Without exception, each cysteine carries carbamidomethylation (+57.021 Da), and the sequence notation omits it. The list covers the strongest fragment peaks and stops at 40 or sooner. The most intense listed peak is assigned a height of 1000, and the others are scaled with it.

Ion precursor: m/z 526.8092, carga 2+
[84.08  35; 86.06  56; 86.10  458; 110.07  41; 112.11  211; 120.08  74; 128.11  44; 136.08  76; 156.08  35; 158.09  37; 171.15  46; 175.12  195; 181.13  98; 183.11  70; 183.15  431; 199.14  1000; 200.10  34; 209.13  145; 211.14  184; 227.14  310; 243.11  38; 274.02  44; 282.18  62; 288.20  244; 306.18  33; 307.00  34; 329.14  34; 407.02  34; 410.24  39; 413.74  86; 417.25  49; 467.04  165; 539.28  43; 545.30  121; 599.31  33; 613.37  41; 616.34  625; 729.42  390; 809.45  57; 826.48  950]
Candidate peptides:
1) [+26.0157]-LSPLAQELR [highly likely]
Modified residues: an acetaldehyde adduct on the N-terminus; Calculated mass: 1051.6026 Da; Precursor mass error: +1.2 ppm; Intensity explained: 86%; Bond coverage: 7 of 8; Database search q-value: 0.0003; Protein match: Apolipoprotein A-I (APOA1, P15497); Position in protein: 164-172; Organism: Bos taurus; Order taken from the database: L1-S2
Labelled peaks:
- y1, 175.12
- y2, 288.20
- y3, 417.25
- y4, 545.30
- y5, 616.34
- y6, 729.42
- y7, 826.48
- y7^2, 413.74
- b2, 227.14
- y1-NH3, 158.09
- y5-NH3, 599.31
- y7-NH3, 809.45
- b2-H2O, 209.13
- b3-H2O, 306.18
- a1, 112.11
- a2, 199.14
- internal PL-CO, 183.15
- internal AQ, 200.10
- internal PL, 211.14
- internal PLA, 282.18
- internal AQE, 329.14
- internal PLAQ, 410.24
- internal PLAQE, 539.28
- Imm-L/I, 86.10

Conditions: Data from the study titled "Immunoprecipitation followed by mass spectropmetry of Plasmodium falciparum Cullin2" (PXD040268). The sample under study is from Plasmodium falciparum 3D7. Recorded for this sample: material: asexual blood-stage parasites (saponin-isolated); extract: anti-HA immunoprecipitate. The digesting enzyme was trypsin. Instrument: Q Exactive HF, HCD.